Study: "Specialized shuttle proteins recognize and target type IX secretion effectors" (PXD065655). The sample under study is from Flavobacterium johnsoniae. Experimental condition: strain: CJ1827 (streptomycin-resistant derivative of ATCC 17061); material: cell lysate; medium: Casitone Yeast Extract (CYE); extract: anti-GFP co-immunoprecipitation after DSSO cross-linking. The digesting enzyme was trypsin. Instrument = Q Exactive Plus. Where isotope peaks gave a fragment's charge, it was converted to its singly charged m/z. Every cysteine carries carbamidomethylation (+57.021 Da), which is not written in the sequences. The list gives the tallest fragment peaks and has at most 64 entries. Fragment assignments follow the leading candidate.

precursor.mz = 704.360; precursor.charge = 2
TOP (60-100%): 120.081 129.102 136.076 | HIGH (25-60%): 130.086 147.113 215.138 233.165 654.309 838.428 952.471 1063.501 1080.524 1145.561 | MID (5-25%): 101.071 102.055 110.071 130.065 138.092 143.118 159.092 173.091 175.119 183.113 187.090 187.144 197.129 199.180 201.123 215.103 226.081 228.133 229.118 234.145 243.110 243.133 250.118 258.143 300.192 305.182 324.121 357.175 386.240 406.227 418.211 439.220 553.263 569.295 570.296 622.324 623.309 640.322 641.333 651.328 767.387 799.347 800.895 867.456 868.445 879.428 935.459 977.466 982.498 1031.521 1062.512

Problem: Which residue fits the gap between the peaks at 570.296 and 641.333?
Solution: A difference of 71.037 is observed; it matches alanine (A), residue mass 71.037.

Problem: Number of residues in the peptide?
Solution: Residues: 12.

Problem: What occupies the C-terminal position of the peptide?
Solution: That is lysine (K).

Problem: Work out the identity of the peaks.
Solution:
m/z 147.113: y1 +K
m/z 439.220: y3 +YE
m/z 553.263: y4 +N
m/z 654.309: y5 +T
m/z 767.387: y6 +I
m/z 838.428: y7 +A
m/z 952.471: y8 +N
m/z 1080.524: y9 +Q
m/z 215.103: b2 +VN[Deamidated]
m/z 570.296: b5 +LQN
m/z 641.333: b6 +A
m/z 129.102: y1-H2O
m/z 130.086: y1-NH3
m/z 258.143: y2-H2O
m/z 935.459: y8-NH3
m/z 1062.512: y9-H2O
m/z 1063.501: y9-NH3
m/z 623.309: b6-H2O
m/z 300.192: a3
m/z 357.175: internal-N[Deamidated]LQ
m/z 101.071: imm Q
m/z 102.055: imm E
m/z 136.076: imm Y

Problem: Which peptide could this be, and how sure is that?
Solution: VN[Deamidated]LQNAITNYEK
Confidence: almost certain
Not ruled out: n/a

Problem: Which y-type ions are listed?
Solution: y1, y3, y4, y5, y6, y7, y8 and y9.

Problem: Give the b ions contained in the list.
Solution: b2, b5 and b6.